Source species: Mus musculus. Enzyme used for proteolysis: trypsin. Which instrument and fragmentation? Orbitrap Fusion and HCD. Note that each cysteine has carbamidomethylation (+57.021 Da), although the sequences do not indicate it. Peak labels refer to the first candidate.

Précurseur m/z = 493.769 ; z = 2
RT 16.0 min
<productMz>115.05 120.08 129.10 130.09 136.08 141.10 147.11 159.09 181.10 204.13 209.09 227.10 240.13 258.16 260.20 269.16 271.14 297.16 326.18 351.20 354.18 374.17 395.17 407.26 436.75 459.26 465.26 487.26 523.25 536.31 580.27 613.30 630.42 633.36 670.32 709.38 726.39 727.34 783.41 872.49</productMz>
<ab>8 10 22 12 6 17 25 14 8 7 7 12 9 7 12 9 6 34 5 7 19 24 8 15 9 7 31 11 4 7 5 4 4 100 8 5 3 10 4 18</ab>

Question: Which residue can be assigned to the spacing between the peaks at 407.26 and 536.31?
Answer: The difference is 129.05, which corresponds to glutamate (E), residue mass 129.04.

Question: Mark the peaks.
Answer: 147.11 y1 +K; 260.20 y2 +L; 407.26 y3 +F; 536.31 y4 +E; 633.36 y5 +P; 354.18 b2 +[Gln->pyro-Glu]-QK[GG]; 580.27 b4 +PE; 727.34 b5 +F; 129.10 y1-H2O; 130.09 y1-NH3; 326.18 a2; 209.09 internal PE-H2O; 227.10 internal PE; 374.17 internal PEF; 487.26 internal PEFL; 120.08 imm. F

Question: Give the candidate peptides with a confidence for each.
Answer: [Gln->pyro-Glu]-QK[GG]PEFLK
Match confidence: very strong, 99%
Next best: none in contention

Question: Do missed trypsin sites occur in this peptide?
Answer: Zero.

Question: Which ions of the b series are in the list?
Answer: b2, b4 and b5.

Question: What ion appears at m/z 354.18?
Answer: The ion b2 accounts for m/z 354.18: the first 2 residues (QK), charge 1+.